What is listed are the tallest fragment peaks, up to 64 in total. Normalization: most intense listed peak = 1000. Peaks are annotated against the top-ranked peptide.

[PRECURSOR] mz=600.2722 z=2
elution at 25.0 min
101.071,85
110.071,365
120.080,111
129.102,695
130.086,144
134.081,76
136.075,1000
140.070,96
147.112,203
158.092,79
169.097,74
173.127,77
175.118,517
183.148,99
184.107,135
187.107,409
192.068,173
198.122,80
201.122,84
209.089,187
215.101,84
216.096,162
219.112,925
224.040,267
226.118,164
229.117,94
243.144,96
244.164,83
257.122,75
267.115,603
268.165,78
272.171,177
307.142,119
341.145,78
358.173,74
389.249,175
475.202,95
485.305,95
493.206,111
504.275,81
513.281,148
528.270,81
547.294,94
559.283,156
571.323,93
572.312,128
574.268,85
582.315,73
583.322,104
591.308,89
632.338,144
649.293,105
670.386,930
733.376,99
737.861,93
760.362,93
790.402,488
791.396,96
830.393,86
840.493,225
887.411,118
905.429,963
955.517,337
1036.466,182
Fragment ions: 175.12 = y1 +R; 389.25 = y3 +TI; 504.28 = y4 +D; 632.34 = y5 +Q; 733.38 = y6 +T; 790.40 = y7 +G; 905.43 = y8 +D; 1036.47 = y9 +M; 158.09 = y1-NH3; 887.41 = y8-H2O; 267.12 = a2; 101.07 = immonium Q; 136.08 = immonium Y
What it could be: {"YMDGTQDTIR": 0.99}
Mods: none
Calculated monoisotopic mass: 1198.5288 Da
Intensity explained: 34%
Cleavages seen: 8 of 9
Measured neutral mass: 1198.530 Da
Cleavage: one end was not made by the enzyme

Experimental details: The proteins were cleaved with trypsin. These spectra were measured on Q Exactive HF.